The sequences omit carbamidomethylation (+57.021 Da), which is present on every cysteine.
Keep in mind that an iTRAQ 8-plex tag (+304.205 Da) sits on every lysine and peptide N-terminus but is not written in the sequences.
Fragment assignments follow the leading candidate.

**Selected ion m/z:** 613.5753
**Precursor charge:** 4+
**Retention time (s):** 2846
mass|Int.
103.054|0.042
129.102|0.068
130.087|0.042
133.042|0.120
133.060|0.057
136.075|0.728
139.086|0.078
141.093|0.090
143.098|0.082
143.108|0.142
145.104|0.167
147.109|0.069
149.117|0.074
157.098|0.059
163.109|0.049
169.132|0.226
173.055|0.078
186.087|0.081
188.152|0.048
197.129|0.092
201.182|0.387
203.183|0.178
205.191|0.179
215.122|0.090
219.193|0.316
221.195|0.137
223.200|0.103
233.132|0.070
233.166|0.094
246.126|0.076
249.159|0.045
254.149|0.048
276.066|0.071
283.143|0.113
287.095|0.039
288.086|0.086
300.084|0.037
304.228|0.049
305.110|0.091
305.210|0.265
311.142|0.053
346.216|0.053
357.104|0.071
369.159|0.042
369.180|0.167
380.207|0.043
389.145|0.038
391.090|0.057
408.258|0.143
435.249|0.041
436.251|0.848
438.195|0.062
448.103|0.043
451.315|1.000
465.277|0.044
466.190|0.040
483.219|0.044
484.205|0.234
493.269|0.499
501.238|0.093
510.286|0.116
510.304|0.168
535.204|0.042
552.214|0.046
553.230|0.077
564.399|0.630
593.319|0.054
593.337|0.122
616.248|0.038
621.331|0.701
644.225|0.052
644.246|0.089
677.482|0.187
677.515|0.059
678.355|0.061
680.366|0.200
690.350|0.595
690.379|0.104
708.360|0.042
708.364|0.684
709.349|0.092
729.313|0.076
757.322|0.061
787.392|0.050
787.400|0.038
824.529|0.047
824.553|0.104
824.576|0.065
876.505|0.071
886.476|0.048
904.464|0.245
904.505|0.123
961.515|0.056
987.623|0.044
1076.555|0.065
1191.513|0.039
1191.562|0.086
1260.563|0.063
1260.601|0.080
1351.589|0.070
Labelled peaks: 451.315 y1 +K, 564.399 y2 +L, 677.482 y3 +L, 824.553 y4 +F, 987.623 y5 +Y, 436.251 b1 +M, 493.269 b2 +G, 621.331 b3 +Q, 708.364 b4 +S, 961.515 b7 +PVG, 1191.562 b9 +DD, 1351.589 b10 +C, 690.350 b4-H2O, 787.400 b5-H2O, 886.476 b6-H2O, 408.258 a1, 465.277 a2, 593.337 a3, 680.366 a4, 129.102 int(VG-CO), 157.098 int(VG), 169.132 int(PV-CO), 173.055 int(GD), 186.087 int(GQ), 197.129 int(PV), 254.149 int(PVG), 276.066 int(DC), 389.145 int(DCL), 391.090 int(DDC), 484.205 int(PVGDD), 552.214 int(DCLY), 133.042 imm. C(cam), 136.075 imm. Y, 305.210 whole tag
Possible identities:
* MGQSPVGDDCLYFLLK [0.99]
Modified residues: only the fixed ones | Explained intensity: 59% | Bonds covered: 12 of 15 | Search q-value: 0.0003 | Protein: Nicotinamide N-methyltransferase (NNMT, A0ABI7ZDY4) | Protein's organism: Felis catus | Neutral mass: 2450.272 Da | Residues the ladder does not order: P5-G7

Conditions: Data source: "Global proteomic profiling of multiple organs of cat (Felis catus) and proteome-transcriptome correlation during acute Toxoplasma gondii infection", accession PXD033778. The sample comes from Felis catus. Conditions of this sample: time: 7 days post-infection. Peptides were generated by digestion with trypsin. Spectra from TripleTOF 5600.